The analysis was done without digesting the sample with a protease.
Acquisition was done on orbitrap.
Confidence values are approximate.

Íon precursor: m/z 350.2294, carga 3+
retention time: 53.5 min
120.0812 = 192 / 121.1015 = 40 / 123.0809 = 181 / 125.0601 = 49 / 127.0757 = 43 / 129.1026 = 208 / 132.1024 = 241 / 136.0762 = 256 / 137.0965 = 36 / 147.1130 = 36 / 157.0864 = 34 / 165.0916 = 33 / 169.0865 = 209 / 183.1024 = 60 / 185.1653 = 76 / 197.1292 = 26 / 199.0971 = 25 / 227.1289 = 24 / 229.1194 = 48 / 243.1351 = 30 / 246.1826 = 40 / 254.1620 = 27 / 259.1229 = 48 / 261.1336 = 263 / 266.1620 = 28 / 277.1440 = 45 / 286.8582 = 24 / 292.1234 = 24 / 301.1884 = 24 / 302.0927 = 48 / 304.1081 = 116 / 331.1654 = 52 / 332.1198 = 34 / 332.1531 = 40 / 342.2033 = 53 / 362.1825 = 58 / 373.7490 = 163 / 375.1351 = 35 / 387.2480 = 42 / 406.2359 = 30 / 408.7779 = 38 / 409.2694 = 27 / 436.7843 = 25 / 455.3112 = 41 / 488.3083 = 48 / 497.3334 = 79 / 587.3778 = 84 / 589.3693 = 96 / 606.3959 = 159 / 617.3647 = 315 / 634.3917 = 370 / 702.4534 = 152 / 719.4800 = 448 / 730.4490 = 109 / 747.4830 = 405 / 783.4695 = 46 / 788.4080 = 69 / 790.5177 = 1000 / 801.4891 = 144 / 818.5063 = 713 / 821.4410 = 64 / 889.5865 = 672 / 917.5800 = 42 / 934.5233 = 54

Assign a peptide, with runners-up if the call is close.
1. ALRRHIAVL (confidence 98%)

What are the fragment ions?
132.1024 [y1], 497.3334 [b4], 634.3917 [b5], 747.4830 [b6], 818.5063 [b7], 917.5800 [b8], 617.3647 [b5-NH3], 730.4490 [b6-NH3], 801.4891 [b7-NH3], 606.3959 [a5], 719.4800 [a6], 790.5177 [a7], 889.5865 [a8]

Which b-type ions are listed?
b4, b5, b6, b7 and b8.

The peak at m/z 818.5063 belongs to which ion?
m/z 818.5063, ion b7, the first 7 residues (ALRRHIA), charge 1+.